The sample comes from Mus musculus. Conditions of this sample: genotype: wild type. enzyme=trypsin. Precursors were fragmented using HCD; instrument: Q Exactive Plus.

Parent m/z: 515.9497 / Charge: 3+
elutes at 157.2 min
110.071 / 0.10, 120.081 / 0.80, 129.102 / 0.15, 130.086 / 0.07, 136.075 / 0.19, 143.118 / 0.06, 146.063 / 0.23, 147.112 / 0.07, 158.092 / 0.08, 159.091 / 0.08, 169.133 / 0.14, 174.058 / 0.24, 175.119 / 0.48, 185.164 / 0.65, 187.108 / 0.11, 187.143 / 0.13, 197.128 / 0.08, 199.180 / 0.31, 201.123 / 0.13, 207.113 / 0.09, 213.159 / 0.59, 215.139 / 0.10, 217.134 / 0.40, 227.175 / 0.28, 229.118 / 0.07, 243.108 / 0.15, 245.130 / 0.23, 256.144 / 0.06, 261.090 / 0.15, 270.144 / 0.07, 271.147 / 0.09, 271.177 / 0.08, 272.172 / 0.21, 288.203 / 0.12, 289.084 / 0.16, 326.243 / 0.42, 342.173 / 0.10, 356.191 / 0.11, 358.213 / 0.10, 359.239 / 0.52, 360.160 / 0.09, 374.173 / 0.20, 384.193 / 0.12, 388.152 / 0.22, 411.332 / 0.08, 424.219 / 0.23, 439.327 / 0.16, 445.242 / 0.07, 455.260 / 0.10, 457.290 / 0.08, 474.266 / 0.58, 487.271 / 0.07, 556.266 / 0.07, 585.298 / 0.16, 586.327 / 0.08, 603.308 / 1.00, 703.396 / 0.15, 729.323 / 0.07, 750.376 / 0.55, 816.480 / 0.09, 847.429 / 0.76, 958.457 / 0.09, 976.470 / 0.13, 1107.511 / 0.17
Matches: {"LVILMEPFEDALR": "99%"}
Mods: none
Calculated mass: 1544.8273 Da
Error: +0.0 ppm
Intensity explained: 66%
Taxon: Mus musculus
Annotation: 175.119 = y1, 288.203 = y2, 359.239 = y3, 474.266 = y4, 603.308 = y5, 750.376 = y6, 847.429 = y7, 424.219 = y7++, 976.470 = y8, 1107.511 = y9, 213.159 = b2, 326.243 = b3, 439.327 = b4, 158.092 = y1-NH3, 271.177 = y2-NH3, 585.298 = y5-H2O, 958.457 = y8-H2O, 185.164 = a2, 411.332 = a4, 199.180 = int IL-CO, 227.175 = int IL, 245.130 = int LM, 261.090 = int ME, 358.213 = int ILM, 374.173 = int LME, 120.081 = imm F